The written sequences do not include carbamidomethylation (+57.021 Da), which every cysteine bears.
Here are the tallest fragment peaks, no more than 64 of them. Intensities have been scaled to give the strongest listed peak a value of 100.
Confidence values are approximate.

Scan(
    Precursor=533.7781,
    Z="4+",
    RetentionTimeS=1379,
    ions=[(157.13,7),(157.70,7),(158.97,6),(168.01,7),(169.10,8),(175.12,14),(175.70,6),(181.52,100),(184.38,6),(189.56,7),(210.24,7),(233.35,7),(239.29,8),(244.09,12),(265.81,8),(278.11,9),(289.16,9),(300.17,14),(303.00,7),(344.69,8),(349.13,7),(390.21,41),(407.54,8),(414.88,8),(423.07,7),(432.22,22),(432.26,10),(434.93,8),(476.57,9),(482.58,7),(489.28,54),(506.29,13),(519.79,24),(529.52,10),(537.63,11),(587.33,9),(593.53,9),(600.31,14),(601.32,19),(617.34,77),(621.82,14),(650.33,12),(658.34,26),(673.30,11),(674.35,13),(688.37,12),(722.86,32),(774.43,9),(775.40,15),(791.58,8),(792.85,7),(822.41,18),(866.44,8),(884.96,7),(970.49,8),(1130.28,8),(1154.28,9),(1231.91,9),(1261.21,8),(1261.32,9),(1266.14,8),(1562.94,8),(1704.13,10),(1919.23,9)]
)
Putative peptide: ILHKGNEVFYNEAQVTNR [firm]
Elemental formula: C94H146N28O29
Monoisotopic mass: 2131.0811 Da
Precursor mass error: +1.1 ppm
Explained intensity: 45%
Protein match: tRNA (guanine(26)-N(2))-dimethyltransferase (CHLRE_10g422000v5, A0A2K3D992)
Residues: 44-61
Taxon: Chlamydomonas reinhardtii
Measured neutral mass: 2131.083 Da
Assignments:
y1 +R	175.12
y2 +N	289.16
y3 +T	390.21
y4 +V	489.28
y5 +Q	617.34
y6 +A	688.37
y6++	344.69
b9++	519.79
b10++ +Y	601.32
b11++ +N	658.34
b12++ +E	722.86
b14++ +AQ	822.41
y5-NH3	600.31
y5-H2O++	300.17
b7-H2O	774.43
b17-H2O++	970.49
p-NH3++++	529.52
int(NE)	244.09
int(YN)	278.11

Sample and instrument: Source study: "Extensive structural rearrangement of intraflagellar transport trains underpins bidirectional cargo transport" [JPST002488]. Organism: Chlamydomonas reinhardtii. Sample conditions: strain: CC-4422 (dhc1b-3, mt+); genotype: dhc1b-3 temperature-sensitive dynein-2 heavy chain mutant; material: cilia; treatment: 34 °C for 10 hours, in situ DSSO cross-linking; medium: Tris-acetate-phosphate (TAP); extract: DSSO cross-linked peptides, size exclusion chromatography fraction; fraction: SEC C4. Proteins were digested with trypsin. The instrument was Orbitrap Eclipse.